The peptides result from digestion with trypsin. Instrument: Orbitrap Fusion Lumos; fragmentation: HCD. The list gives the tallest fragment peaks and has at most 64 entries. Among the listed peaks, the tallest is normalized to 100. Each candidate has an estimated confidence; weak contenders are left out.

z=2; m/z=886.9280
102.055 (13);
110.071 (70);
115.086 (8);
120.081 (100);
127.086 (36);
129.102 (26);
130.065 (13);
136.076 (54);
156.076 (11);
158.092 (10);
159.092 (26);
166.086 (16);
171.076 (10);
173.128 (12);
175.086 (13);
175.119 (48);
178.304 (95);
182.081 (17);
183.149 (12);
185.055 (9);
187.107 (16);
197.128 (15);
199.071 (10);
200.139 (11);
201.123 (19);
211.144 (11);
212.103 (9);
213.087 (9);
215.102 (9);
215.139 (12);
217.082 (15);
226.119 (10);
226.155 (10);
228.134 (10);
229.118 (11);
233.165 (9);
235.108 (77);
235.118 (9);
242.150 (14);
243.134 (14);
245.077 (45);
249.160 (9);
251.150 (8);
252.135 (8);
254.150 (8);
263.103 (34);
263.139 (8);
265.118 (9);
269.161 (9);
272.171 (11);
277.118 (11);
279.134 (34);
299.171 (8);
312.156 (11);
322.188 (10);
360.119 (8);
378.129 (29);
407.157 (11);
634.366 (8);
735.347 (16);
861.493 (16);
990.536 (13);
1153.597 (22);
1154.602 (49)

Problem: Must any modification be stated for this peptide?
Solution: The answer is no.

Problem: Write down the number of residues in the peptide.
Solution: Peptide length = 14 residues.

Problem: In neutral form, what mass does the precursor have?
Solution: 1771.841 Da; that is (m/z − 1.00728) times 2.

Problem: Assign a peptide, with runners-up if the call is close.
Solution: DFDEIYENIQLAFR - firm

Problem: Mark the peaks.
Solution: 102.055 = imm. E | 120.081 = imm. F | 136.076 = imm. Y | 158.092 = y1-NH3 | 175.119 = y1 | 235.108 = a2 | 263.103 = b2 | 322.188 = y2 | 360.119 = b3-H2O | 378.129 = b3 | 407.157 = internal YEN | 634.366 = y5 | 861.493 = y7 | 990.536 = y8 | 1153.597 = y9

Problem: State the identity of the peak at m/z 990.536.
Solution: That's y8 at m/z 990.536, in other words the last 8 residues (ENIQLAFR), charge 1+.

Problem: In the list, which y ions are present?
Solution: y1, y2, y5, y7, y8 and y9.

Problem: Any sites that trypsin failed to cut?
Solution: There are none.

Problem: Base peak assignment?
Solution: The signal at m/z 120.081 corresponds to imm. F, namely the immonium ion of phenylalanine.